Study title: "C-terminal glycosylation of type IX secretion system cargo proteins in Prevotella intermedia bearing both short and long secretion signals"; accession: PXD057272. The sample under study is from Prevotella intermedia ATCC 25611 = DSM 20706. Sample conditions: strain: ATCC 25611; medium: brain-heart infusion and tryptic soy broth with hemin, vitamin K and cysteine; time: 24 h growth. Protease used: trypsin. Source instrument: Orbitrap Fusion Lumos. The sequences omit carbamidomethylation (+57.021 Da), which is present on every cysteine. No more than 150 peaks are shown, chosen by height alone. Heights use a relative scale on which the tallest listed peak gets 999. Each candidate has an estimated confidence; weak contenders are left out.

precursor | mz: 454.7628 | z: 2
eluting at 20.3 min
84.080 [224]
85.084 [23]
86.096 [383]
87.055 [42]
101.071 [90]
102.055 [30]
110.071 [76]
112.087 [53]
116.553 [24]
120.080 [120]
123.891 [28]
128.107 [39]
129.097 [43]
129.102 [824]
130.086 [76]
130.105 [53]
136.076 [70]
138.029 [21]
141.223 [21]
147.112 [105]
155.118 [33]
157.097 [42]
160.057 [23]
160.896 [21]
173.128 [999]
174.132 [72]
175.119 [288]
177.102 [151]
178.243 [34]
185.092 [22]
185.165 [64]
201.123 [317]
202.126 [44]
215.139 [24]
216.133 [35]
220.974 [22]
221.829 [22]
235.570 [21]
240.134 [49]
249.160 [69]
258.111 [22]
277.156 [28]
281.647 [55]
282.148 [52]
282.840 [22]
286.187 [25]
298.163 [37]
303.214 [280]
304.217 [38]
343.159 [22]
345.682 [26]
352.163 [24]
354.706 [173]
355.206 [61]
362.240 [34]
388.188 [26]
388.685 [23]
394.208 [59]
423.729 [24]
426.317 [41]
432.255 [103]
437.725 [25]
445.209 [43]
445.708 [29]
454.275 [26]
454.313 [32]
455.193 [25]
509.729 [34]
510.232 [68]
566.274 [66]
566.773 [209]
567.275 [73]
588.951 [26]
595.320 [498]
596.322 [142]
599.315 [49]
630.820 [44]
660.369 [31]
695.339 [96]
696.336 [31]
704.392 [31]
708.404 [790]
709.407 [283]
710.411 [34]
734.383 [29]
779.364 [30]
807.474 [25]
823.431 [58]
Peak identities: a2 (173.128), y5 (708.404), y4 (595.320), immonium L/I (86.096), b2 (201.123), y1 (175.119), y5 M+1 (709.407), y2 (303.214), immonium K-NH3 (84.080), y5++ (354.706), y4 M+1 (596.322), y3 (432.255), a2 M+1 (174.132), immonium Y (136.076), int IY-CO (249.160), y5++ M+1 (355.206), immonium R-NH3 (112.087), b2 M+1 (202.126), y2 M+1 (304.217), y4++ (298.163), y5 M+2 (710.411), immonium E (102.055), int IY (277.156), y2-NH3 (286.187), y6 (807.474), immonium K-NH3 M+1 (85.084)
Putative IDs:
* TVIYEKR [almost certain, 99%]
Modifications: none | Molecular formula: C41H69N11O12 | Calculated monoisotopic mass: 907.5127 Da | Precursor error: -1.8 ppm | Residues the ladder does not order: none